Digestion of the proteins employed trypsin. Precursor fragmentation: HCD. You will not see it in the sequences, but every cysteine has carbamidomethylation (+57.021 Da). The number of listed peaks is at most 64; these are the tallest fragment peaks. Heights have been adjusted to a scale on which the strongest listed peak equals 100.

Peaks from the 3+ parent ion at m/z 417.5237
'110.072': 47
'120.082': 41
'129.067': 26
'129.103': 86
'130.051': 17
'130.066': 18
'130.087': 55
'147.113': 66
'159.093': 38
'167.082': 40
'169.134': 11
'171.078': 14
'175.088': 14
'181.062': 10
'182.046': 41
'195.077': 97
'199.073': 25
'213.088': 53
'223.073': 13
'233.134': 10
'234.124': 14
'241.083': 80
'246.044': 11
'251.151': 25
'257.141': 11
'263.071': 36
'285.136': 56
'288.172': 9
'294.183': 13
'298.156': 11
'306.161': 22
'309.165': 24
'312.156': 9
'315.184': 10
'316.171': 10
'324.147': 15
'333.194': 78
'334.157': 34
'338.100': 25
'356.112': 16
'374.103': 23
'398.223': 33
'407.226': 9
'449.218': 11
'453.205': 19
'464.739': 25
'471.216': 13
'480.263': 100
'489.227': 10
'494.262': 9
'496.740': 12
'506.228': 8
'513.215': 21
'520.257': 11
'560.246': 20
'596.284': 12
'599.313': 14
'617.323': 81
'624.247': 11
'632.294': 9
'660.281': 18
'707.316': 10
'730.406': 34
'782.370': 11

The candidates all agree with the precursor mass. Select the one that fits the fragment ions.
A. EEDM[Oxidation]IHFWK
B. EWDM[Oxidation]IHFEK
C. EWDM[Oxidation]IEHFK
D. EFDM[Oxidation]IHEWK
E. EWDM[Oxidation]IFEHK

A
Matching b and y ions: 7 for A, 1 for B, 2 for C, 2 for D and 1 for E.

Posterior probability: 99%
Marked peaks: y1 147.113; y2 333.194; y3 480.263; y4 617.323; y4²⁺ 309.165; y5 730.406; y7²⁺ 496.740; y1-H2O 129.103; y1-NH3 130.087; y2-H2O 315.184; y2-NH3 316.171; y4-H2O 599.313; y7-CH4SO²⁺ 464.739; b2-H2O 241.083; b3-H2O 356.112; internal-IHF 398.223; internal-HFW 471.216; internal-DM[Oxidation]IH 513.215; H immonium 110.072; F immonium 120.082; W immonium 159.093